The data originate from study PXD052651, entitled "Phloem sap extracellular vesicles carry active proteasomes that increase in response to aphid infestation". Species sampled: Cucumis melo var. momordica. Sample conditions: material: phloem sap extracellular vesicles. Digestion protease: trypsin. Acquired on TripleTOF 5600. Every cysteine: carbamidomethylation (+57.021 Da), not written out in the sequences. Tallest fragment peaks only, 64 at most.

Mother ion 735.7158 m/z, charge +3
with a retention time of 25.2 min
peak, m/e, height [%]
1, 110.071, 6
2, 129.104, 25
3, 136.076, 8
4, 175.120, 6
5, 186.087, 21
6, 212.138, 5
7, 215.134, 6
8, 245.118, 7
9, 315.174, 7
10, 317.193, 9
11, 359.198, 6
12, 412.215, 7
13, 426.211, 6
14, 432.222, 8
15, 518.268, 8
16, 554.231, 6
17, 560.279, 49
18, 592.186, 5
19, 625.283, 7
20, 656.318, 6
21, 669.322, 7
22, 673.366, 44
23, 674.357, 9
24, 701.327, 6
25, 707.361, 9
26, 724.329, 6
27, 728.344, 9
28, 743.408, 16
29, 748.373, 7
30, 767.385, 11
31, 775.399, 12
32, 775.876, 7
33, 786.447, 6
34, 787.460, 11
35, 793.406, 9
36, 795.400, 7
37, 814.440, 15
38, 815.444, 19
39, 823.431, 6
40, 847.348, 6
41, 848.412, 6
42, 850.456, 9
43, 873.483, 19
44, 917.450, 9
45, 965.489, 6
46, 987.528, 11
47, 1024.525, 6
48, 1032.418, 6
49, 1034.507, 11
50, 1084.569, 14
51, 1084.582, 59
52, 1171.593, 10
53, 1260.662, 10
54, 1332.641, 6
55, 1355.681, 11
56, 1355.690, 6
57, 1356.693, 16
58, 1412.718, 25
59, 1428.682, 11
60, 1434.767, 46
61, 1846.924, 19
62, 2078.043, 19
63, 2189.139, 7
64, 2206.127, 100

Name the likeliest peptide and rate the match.
KTEPISHGPSSPNSLLQDAAR 99%

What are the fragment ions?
{"y5+": 560.28, "y6+": 673.37, "y14+": 1412.72, "y18+": 1846.92, "y8+": 873.48, "b16-H2O++": 814.44, "y10+": 1084.57, "y15++": 775.40, "y9+": 987.53, "b10+": 1034.51, "y11+": 1171.59, "y3+": 317.19, "b7+": 793.41, "b8+": 850.46, "y4+": 432.22, "Imm-H": 110.07, "y13+": 1355.69, "b13+": 1332.64, "y1+": 175.12, "b3+": 359.20, "y7+": 786.45, "b16++": 823.43, "b2-H2O+": 212.14}

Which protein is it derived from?
Ubiquitin carboxyl-terminal hydrolase (E5676_scaffold1017G00590, A0A5A7TC70), residues 242 to 262.

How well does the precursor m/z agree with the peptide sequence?
Theoretical m/z 735.7135; mass error +3.2 ppm.